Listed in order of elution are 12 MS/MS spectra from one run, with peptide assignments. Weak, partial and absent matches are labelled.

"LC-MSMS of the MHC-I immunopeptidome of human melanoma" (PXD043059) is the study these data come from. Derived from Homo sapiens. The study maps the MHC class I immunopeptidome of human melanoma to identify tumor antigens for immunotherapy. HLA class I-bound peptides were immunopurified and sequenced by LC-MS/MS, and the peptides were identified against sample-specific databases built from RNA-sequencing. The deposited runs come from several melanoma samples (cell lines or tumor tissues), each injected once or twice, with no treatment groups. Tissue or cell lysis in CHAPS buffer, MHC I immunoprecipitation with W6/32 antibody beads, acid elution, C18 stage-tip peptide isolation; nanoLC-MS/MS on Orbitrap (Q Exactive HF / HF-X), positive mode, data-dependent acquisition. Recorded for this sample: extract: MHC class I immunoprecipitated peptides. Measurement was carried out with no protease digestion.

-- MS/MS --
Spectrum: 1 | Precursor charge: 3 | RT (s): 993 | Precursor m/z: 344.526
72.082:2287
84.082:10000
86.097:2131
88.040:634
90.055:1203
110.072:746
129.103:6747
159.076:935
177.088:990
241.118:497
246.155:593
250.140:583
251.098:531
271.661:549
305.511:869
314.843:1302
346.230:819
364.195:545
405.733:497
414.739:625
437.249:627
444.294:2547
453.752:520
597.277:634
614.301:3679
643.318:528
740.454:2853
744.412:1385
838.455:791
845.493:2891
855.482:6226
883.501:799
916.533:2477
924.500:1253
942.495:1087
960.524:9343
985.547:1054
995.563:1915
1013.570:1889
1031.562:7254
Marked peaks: {"y1": 90.055, "y2": 177.088, "y7": 845.493, "y8": 916.533, "b4++": 250.140, "b5": 614.301, "b6++": 364.195, "b7": 855.482, "y7-NH3++": 414.739, "b5-NH3": 597.277, "b7-NH3": 838.455, "b8-H2O": 924.500, "a1": 88.040, "a2": 159.076, "precursor": 1031.562, "imm K-NH3": 84.082, "imm L/I": 86.097}
Rank 1: DARRDLKSA (99%)
Chemical formula: C41H74N16O15 | Explained intensity: 52% | Cleavages seen: 7 of 8 | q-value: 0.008 | From protein: DNA topoisomerase 1 (TOP1, P11387) | Residues whose order the peaks leave open: none

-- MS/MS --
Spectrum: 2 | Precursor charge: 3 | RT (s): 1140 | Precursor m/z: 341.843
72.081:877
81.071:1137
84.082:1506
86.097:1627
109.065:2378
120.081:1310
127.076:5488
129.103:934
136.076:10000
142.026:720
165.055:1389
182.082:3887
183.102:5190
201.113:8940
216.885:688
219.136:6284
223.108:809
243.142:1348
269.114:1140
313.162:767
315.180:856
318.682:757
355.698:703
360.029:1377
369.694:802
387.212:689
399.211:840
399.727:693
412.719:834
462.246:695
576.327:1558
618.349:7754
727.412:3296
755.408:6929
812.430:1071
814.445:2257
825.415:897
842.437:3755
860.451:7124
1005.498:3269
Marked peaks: {"y1": 182.082, "y2": 269.114, "b3": 315.180, "b4": 462.246, "b5": 618.349, "b6": 755.408, "b7": 842.437, "b6-NH3++": 369.694, "b7-NH3": 825.415, "b7-H2O++": 412.719, "a6": 727.412, "a7": 814.445, "imm F": 120.081, "imm Y": 136.076}
Rank 1: RSAFRHSY (90%)
Chemical formula: C45H66N16O12 | Explained intensity: 43% | Cleavages seen: 5 of 7 | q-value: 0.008 | From protein: Ubiquitin-like modifier-activating enzyme 7 (UBA7, P41226) | Residues whose order the peaks leave open: R1-A3

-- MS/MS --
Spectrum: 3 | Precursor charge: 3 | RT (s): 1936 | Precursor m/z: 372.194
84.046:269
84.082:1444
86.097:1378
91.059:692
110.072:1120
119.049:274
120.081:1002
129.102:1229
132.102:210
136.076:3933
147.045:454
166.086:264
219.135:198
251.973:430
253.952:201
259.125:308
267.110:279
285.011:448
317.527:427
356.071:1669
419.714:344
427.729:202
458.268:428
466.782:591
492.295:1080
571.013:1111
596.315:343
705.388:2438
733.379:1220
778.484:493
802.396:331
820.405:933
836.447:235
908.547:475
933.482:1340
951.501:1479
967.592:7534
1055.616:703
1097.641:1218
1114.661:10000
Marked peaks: none
Rank 1: none found

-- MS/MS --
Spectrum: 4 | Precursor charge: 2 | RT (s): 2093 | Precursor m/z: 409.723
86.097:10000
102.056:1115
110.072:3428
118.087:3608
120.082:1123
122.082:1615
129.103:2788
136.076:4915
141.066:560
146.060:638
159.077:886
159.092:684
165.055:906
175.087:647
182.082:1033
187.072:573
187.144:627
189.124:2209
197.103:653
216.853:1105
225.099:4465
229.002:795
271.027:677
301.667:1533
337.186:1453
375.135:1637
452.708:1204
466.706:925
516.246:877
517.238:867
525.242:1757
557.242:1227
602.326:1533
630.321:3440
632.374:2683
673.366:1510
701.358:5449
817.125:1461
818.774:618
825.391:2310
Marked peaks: {"y1": 118.087, "y2": 189.124, "y6": 632.374, "b2": 187.072, "b5": 517.238, "b6": 630.321, "b7": 701.358, "a2": 159.077, "a6": 602.326, "a7": 673.366, "imm L/I": 86.097, "imm E": 102.056}
Rank 1: GESRSIAV (80%)

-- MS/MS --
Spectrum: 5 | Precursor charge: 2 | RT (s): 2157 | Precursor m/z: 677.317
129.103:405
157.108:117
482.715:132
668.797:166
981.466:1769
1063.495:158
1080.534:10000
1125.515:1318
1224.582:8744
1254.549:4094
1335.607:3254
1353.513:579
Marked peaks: none
Rank 1: no confident match

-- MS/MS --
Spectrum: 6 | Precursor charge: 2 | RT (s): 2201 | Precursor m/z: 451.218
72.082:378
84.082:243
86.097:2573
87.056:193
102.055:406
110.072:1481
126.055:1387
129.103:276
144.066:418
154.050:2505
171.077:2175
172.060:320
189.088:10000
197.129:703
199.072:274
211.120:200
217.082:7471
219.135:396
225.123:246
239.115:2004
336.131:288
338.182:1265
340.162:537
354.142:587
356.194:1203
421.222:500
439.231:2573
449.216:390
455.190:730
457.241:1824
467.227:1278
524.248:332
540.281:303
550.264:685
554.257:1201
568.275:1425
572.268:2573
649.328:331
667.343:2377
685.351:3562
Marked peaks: {"y2": 219.135, "y3": 356.194, "y4": 457.241, "y5": 572.268, "y6": 685.351, "b2": 217.082, "y3-H2O": 338.182, "y4-H2O": 439.231, "y5-H2O": 554.257, "y6-H2O": 667.343, "b2-H2O": 199.072, "a2": 189.088, "internal TH-CO": 211.120, "internal TH": 239.115, "internal DTH-H2O": 336.131, "internal THT": 340.162, "internal DTH": 354.142, "internal DTHT": 455.190, "internal LDTH": 467.227, "imm V": 72.082, "imm L/I": 86.097, "imm E": 102.055, "imm H": 110.072}
Rank 1: SELDTHTV (95%)
Chemical formula: C37H60N10O16 | Explained intensity: 78% | Cleavages seen: 5 of 7 | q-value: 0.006 | From protein: Zinc finger protein SNAI2 (SNAI2, O43623) | Residues whose order the peaks leave open: S1-E2, T7-V8

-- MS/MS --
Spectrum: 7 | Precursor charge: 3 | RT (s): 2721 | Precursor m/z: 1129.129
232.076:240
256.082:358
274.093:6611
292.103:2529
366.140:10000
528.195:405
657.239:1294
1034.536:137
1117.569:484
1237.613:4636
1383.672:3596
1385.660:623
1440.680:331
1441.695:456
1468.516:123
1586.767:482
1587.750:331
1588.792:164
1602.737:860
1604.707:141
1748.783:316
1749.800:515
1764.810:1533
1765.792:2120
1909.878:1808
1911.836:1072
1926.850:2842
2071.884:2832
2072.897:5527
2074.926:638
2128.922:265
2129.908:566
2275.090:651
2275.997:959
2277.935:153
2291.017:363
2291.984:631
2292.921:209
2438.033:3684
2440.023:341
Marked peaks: none
Rank 1: no peptide assigned

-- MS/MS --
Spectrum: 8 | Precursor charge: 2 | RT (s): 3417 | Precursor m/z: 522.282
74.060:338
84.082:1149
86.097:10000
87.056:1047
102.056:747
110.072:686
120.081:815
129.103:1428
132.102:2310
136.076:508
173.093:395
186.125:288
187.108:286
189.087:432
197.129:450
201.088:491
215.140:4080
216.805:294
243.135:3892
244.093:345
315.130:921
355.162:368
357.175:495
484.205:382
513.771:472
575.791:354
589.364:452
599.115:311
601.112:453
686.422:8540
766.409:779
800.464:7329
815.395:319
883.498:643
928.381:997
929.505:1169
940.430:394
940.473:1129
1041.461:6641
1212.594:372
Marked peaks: none
Rank 1: no reliable match

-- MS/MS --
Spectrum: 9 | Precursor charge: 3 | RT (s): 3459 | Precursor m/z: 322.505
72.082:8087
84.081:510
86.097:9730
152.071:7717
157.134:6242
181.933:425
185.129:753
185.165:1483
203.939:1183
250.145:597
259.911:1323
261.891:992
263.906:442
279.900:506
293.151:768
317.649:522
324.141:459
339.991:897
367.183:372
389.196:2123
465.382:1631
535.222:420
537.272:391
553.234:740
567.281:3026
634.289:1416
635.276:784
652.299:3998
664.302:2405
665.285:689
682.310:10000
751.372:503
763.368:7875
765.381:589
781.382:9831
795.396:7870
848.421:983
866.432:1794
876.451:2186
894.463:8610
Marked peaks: none
Rank 1: no confident match

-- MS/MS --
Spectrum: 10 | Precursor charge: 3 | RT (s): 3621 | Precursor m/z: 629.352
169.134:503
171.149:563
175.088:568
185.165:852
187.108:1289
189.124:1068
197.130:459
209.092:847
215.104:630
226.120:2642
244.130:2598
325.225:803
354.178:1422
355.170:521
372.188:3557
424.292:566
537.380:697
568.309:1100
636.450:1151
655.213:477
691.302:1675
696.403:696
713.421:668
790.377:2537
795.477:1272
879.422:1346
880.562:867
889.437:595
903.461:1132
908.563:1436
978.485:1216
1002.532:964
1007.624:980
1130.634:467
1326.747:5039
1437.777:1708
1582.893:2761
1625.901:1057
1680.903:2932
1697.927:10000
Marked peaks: {"y2": 189.124, "y8": 879.422, "y9": 978.485, "b2": 244.130, "b3": 372.188, "b5": 568.309, "b6": 696.403, "b7": 795.477, "b8": 908.563, "b9": 1007.624, "b14": 1582.893, "b15": 1697.927, "y15-NH3": 1625.901, "b2-H2O": 226.120, "b3-H2O": 354.178, "b15-NH3": 1680.903, "a8": 880.562, "internal PV-CO": 169.134, "internal DV-CO": 187.108, "internal PV": 197.130, "internal DV": 215.104, "internal PVK": 325.225, "internal PVKV": 424.292, "internal PVKVL": 537.380, "internal PVKVLV": 636.450}
Rank 1: DKQPVKVLVGKNFEDVA (99%)
Chemical formula: C85H140N22O26 | Explained intensity: 70% | Cleavages seen: 9 of 16 | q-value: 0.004 | From protein: Protein disulfide-isomerase (P4HB, P07237) | Residues whose order the peaks leave open: D1-K2, P4-V5, G10-E14, V16-A17

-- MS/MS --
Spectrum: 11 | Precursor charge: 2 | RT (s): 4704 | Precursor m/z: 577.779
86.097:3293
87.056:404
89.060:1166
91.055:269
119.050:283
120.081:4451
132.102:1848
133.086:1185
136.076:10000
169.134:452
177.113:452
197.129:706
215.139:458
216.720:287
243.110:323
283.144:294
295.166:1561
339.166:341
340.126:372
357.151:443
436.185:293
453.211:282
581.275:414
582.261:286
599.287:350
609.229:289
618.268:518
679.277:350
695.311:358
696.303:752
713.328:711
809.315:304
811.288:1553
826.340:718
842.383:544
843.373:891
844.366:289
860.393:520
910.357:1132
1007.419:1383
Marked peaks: {"y1": 132.102, "y2": 295.166, "b5": 599.287, "b6": 713.328, "b7": 860.393, "b3-H2O": 339.166, "b4-H2O": 453.211, "b5-H2O": 581.275, "b6-H2O": 695.311, "b6-NH3": 696.303, "b7-H2O": 842.383, "b7-NH3": 843.373, "a2": 215.139, "internal NQ": 243.110, "internal NNQ": 357.151, "imm L/I": 86.097, "imm N": 87.056, "imm F": 120.081, "imm Y": 136.076}
Rank 1: ELNNQNFYL (90%)
Chemical formula: C52H75N13O17 | Explained intensity: 69% | Cleavages seen: 4 of 8 | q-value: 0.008 | From protein: Citron Rho-interacting kinase (CIT, O14578) | Residues whose order the peaks leave open: E1-Q5

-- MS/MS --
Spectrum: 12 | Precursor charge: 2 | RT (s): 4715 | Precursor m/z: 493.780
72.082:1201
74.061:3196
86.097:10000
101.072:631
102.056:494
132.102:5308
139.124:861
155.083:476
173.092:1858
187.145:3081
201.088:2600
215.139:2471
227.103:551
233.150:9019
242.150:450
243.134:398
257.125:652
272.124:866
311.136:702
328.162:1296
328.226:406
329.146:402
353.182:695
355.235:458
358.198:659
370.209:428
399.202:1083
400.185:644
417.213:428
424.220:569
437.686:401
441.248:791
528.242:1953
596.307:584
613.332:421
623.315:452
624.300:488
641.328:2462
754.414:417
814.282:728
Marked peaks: {"y1": 132.102, "y2": 233.150, "b2": 201.088, "b3": 272.124, "b4": 400.185, "b5": 528.242, "b6": 641.328, "b7": 754.414, "y2-H2O": 215.139, "y3-H2O": 328.226, "b6-H2O": 623.315, "b6-NH3": 624.300, "a2": 173.092, "a6": 613.332, "internal QL": 242.150, "internal QQ": 257.125, "internal EAQ-H2O": 311.136, "internal AQQ": 328.162, "internal EAQ": 329.146, "internal QLI": 355.235, "internal QQL": 370.209, "internal AQQL": 441.248, "imm T": 74.061, "imm L/I": 86.097, "imm Q": 101.072, "imm E": 102.056}
Rank 1: AEAQQLITI (98%)
Chemical formula: C43H75N11O15 | Explained intensity: 81% | Cleavages seen: 7 of 8 | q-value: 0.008 | From protein: Coatomer subunit alpha (COPA, P53621) | Residues whose order the peaks leave open: A1-E2